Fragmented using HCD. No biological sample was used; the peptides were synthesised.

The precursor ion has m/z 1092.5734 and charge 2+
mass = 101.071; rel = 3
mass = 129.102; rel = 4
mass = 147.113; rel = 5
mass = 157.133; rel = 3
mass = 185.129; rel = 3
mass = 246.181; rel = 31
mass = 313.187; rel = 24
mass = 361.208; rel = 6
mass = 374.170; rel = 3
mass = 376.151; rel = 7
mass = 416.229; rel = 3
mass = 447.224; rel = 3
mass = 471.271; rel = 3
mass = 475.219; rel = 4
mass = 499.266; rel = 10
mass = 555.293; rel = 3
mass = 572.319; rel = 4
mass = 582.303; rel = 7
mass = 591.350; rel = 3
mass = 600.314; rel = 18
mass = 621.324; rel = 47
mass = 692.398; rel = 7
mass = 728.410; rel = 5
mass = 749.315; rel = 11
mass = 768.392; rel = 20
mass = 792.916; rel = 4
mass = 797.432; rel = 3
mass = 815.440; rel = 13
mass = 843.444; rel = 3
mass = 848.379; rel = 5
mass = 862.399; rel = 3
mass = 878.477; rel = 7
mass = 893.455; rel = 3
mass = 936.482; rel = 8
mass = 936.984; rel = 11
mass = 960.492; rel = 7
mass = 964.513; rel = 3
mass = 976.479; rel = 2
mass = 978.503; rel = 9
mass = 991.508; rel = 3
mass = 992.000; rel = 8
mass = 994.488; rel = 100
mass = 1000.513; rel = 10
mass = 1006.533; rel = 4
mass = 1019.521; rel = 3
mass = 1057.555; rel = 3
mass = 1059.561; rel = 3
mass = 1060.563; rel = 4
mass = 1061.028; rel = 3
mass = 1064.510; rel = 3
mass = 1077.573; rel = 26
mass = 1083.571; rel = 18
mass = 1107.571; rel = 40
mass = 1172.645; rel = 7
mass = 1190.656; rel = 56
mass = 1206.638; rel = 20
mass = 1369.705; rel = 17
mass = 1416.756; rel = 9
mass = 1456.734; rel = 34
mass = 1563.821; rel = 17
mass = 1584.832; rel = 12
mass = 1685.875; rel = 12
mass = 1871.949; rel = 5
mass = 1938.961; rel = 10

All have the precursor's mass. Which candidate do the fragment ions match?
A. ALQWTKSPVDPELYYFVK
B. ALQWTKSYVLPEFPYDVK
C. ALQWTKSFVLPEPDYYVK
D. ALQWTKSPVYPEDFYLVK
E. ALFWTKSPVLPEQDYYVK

Answer: B (ALQWTKSYVLPEFPYDVK).

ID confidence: secure, 99%
Ion assignments: 101.071 is Imm-Q, 129.102 is y1-H2O, 147.113 is y1, 157.133 is a2, 185.129 is b2, 246.181 is y2, 313.187 is b3, 361.208 is y3, 374.170 is int PEF, 376.151 is int PYD, 416.229 is int WTK, 471.271 is a4, 475.219 is int PYDV, 499.266 is b4, 572.319 is a5, 582.303 is b5-H2O, 600.314 is b5, 621.324 is y5, 728.410 is b6, 749.315 is int PEFPYD, 768.392 is y6, 792.916 is y13(2+), 797.432 is b7-H2O, 815.440 is b7, 843.444 is y14(2+), 936.482 is y15(2+), 936.984 is y15(2+) 13C, 960.492 is b8-H2O, 976.479 is y8-H2O, 978.503 is b8, 991.508 is y16-H2O(2+), 992.000 is y16-NH3(2+), 994.488 is y8, 1000.513 is y16(2+), 1019.521 is b17(2+), 1059.561 is b9-H2O, 1077.573 is b9, 1083.571 is p-H2O(2+), 1107.571 is y9, 1172.645 is b10-H2O, 1190.656 is b10, 1206.638 is y10, 1369.705 is y11, 1416.756 is b12, 1456.734 is y12, 1563.821 is b13, 1584.832 is y13, 1685.875 is y14, 1871.949 is y15, 1938.961 is b16